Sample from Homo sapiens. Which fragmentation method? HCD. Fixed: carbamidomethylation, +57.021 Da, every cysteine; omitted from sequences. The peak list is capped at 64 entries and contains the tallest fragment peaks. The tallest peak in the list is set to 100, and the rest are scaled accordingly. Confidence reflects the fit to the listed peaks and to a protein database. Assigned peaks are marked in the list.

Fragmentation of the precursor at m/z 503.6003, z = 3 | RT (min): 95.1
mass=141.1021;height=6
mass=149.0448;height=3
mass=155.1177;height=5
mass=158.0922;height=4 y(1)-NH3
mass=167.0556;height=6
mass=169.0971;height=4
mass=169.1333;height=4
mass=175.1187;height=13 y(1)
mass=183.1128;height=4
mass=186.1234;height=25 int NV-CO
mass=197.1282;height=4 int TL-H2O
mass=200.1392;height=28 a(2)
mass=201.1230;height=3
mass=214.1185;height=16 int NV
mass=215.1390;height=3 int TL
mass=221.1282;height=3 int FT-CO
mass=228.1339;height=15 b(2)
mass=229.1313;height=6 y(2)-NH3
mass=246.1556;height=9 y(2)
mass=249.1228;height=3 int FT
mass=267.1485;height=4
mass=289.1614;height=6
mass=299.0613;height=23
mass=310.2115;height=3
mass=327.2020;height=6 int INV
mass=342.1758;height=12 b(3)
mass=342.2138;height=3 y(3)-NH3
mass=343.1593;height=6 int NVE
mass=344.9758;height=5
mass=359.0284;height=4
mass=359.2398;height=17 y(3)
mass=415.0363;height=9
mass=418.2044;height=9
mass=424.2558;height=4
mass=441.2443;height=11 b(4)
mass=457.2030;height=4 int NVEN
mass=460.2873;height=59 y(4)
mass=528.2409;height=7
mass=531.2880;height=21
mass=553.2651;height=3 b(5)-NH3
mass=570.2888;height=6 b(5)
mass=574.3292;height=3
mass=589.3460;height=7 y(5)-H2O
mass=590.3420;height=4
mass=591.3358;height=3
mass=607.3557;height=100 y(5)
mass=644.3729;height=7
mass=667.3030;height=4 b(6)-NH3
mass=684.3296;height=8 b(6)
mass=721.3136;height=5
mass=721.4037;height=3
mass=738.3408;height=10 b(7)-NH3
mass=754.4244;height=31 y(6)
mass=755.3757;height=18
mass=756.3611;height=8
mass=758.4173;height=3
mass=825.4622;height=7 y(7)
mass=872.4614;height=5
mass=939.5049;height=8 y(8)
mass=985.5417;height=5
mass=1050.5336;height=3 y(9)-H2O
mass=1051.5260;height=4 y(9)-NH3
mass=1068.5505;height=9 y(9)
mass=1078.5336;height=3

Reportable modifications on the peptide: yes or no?
None.

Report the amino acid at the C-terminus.
It is arginine (R).

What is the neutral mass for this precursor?
M = (m/z − 1.00728) × 3 = 1507.779 Da.

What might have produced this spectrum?
#1 NINVENAFFTLAR	0.99